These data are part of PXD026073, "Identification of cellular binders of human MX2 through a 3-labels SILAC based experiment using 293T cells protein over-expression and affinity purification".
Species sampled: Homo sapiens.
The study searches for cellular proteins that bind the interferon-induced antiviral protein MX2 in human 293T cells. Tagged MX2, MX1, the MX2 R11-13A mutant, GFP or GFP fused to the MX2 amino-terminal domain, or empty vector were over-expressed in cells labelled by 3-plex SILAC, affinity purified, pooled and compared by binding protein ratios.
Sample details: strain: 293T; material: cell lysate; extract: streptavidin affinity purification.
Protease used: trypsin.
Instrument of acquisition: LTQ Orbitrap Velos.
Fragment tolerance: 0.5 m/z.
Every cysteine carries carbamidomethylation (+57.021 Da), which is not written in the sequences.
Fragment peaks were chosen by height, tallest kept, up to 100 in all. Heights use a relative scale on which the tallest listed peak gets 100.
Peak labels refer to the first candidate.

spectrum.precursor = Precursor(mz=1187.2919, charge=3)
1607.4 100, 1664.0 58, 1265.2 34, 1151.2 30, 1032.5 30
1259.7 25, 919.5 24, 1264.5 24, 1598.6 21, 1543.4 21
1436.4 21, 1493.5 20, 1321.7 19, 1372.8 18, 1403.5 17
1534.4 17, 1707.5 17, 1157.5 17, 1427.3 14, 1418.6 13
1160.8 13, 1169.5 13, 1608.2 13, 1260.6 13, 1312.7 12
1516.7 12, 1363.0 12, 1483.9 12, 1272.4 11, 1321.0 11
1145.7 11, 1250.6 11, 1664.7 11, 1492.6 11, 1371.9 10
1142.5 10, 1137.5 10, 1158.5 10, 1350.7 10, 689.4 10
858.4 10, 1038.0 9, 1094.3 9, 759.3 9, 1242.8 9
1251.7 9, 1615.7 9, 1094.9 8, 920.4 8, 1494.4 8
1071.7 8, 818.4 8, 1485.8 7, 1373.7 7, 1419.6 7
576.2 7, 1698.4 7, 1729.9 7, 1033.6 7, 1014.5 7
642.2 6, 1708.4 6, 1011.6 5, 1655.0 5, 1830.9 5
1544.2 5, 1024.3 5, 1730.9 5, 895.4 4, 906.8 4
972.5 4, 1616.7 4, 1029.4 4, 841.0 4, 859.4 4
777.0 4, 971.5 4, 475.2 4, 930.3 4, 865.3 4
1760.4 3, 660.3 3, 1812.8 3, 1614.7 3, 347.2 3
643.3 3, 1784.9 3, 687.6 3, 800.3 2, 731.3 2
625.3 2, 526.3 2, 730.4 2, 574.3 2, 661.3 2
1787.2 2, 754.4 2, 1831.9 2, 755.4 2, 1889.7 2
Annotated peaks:
347.2 y3
475.2 y4
574.3 b5
576.2 y5
689.4 y6
818.4 y7
919.5 y8
920.4 y8 isotope
930.3 b8
972.5 y17(2+)
1032.5 y9
1033.6 y9 isotope
1038.0 b18(2+)
1094.3 b19(2+)
1142.5 b20-NH3(2+) or b20-H2O(2+)
1145.7 y10
1151.2 b20(2+)
1259.7 y11
1260.6 y11 isotope
1264.5 b22(2+)
1321.0 b23(2+)
1371.9 b24(2+)
1372.8 y12
1373.7 y12 isotope
1418.6 b12
1419.6 b12 isotope
1427.3 b25-H2O(2+) or y25-H2O(2+)
1436.4 y25(2+) or b25(2+)
1483.9 b26-H2O(2+)
1485.8 y13
1492.6 b26(2+)
1534.4 b27-H2O(2+)
1543.4 b27(2+)
1607.4 b28(2+)
1655.0 b29-H2O(2+)
1664.0 b29(2+)
1698.4 b30-H2O(2+)
1707.5 b30(2+)
Possible peptides:
1) VTM[+15.9949]LIDQLCGRDPTLTDELLNILTELTQLSK: very strong, 99%
Modified residues: oxidation on M3; Elemental formula: C153H263N39O53S2; Bonds covered: 17 of 30; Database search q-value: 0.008; Peptide ends: one end was not made by the enzyme; Order not shown by the fragments: V1-I5, D6-L8, C9-D12, P13-T14, L15-E18